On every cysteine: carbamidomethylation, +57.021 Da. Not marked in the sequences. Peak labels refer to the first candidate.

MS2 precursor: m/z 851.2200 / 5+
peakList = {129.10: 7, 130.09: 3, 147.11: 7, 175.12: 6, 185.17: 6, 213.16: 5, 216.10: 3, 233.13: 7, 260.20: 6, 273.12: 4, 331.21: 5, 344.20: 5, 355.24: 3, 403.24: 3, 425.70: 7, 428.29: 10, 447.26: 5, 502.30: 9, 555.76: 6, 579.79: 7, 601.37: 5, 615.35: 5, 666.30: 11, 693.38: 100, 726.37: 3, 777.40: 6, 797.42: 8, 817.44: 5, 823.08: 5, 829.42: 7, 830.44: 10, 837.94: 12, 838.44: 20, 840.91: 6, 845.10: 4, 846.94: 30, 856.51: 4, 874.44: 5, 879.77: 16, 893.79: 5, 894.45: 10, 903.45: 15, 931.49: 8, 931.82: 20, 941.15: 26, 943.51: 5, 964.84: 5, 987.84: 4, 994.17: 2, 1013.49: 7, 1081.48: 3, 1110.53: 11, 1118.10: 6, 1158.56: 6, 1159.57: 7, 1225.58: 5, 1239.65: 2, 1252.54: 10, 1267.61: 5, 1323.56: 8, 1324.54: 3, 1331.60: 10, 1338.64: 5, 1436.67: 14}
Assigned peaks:
147.11 y1+
260.20 y2+
693.38 y12++
879.77 y24+++
903.45 y25+++
941.15 y26+++
213.16 b2+
615.35 b6+
1331.60 b13+
129.10 y1-H2O+
130.09 y1-NH3+
185.17 a2+
216.10 internal-TGG
Best match: VLSAMINSNDDNGVLAGNWSGTYTGGRDPRSWNGSVEILK via the M+1 peak
Confidence in the match: speculative, 35%
Competing matches: VLSAMINSNDDNGVLAGN(deam)WSGTYTGGRDPRSWNGSVEILK [speculative, 15%]; VLSAMINSNDDN(deam)GVLAGNWSGTYTGGRDPRSWNGSVEILK [speculative, 5%]
Measured neutral mass: 4251.064 Da (M+1 peak)

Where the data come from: Sample species: Homo sapiens. Digestion enzyme: trypsin. Fragmentation was done with HCD.